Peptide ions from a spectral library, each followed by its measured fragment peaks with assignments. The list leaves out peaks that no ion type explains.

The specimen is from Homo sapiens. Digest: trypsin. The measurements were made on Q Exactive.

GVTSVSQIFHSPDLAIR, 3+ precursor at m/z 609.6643
Masse 101.071, Int. 85 = imm(Q); Masse 110.072, Int. 93 = imm(H); Masse 120.081, Int. 358 = imm(F); Masse 129.102, Int. 999 = a2
Masse 157.097, Int. 250 = b2; Masse 161.092, Int. 79 = int. TS-28; Masse 171.076, Int. 76 = int. TS-18; Masse 175.120, Int. 114 = y1
Masse 187.108, Int. 72 = int. SV; Masse 189.087, Int. 84 = int. TS; Masse 216.098, Int. 165 = int. SQ; Masse 258.145, Int. 84 = b3
Masse 300.156, Int. 94 = int. DLA; Masse 327.166, Int. 71 = b4-18; Masse 472.324, Int. 106 = y4; Masse 684.404, Int. 160 = y6
Masse 692.374, Int. 155 = y12^2; Masse 771.438, Int. 176 = y7; Masse 835.941, Int. 74 = y15^2; Masse 908.495, Int. 202 = y8
Masse 1055.562, Int. 142 = y9
Posterior probability: 99%